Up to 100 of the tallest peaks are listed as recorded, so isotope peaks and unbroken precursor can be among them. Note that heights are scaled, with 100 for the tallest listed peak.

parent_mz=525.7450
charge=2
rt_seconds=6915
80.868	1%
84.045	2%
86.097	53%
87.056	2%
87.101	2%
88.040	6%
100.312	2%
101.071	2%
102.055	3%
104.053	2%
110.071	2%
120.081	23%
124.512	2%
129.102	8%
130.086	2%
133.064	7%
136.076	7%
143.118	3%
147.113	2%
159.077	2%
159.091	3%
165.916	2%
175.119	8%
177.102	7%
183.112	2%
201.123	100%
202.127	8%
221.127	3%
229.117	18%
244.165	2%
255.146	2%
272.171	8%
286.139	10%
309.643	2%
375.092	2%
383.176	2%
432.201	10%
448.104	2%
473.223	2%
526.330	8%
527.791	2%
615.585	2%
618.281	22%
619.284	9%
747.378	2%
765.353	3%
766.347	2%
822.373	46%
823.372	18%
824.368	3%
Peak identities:
175.119: y1 +R
272.171: y2 +P
432.201: y3 +C[Carbamidomethyl]
618.281: y4 +W
309.643: y4++
765.353: y5 +F
383.176: y5++
822.373: y6 +G
229.117: b2 +DI
286.139: b3 +G
255.146: y2-NH3
88.040: a1
201.123: a2
86.097: imm L/I
120.081: imm F
159.091: imm W
87.101: imm L/I iso1
202.127: a2 iso1
619.284: y4 iso1
823.372: y6 iso1
824.368: y6 iso2
Plausible peptides: {"DIGFWC[Carbamidomethyl]PR": 0.99}
Mods: carbamidomethylation on C6; Chemical formula: C48H67N13O12S; Monoisotopic mass: 1049.4753 Da; Precursor error: +0.2 ppm; Matched intensity: 81%; From protein: Frizzled-6 (FZD6, O60353); Protein positions: 156-163; Observed mass: 1049.475 Da

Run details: Sample from Homo sapiens. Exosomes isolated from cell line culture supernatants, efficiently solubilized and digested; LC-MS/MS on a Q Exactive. Sample conditions: strain: SKOV3; material: exosomes from cell culture; health: epithelial ovarian cancer; method: Q Exactive LC-MS/MS. The proteins had been digested by trypsin. Fragmentation was done with HCD.